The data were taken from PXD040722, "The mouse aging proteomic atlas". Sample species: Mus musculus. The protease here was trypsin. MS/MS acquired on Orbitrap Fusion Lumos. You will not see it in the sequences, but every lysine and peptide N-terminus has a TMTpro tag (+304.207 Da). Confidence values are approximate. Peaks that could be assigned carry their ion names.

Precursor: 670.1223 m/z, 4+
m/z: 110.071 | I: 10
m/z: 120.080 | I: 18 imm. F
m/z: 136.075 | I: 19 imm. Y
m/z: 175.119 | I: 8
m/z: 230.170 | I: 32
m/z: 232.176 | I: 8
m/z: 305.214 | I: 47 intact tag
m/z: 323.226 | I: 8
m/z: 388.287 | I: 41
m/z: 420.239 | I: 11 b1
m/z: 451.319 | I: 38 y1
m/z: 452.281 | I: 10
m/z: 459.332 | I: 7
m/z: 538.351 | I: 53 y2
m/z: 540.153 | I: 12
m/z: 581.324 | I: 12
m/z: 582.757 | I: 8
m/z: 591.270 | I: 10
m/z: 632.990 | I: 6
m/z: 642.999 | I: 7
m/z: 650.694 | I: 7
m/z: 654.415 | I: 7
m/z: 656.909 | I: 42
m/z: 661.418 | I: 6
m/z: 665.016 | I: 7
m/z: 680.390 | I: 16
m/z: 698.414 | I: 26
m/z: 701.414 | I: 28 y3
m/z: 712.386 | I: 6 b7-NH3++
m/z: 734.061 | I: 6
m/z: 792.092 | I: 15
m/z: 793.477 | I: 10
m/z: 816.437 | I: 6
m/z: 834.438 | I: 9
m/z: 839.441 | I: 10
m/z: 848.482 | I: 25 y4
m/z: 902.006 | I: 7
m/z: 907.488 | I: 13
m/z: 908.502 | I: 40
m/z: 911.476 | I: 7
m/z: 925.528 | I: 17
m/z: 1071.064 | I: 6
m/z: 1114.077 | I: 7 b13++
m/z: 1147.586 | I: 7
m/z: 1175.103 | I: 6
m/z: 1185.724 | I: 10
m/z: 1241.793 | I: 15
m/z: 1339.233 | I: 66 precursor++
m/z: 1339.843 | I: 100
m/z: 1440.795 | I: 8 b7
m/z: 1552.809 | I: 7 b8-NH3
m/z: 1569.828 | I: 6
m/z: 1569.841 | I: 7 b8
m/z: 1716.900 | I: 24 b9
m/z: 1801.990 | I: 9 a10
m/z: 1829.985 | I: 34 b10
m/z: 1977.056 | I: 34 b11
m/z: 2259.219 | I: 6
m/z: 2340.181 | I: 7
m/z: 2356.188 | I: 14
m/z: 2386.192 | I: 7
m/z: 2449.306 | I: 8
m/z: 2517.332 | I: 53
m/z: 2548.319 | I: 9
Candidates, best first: {"DKETSRDEFIFYSK": "99%"}
Elemental formula: C103[13C]21H192N22[15N]6O36
Bond coverage: 8 of 13
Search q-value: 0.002
Observed mass: 2676.460 Da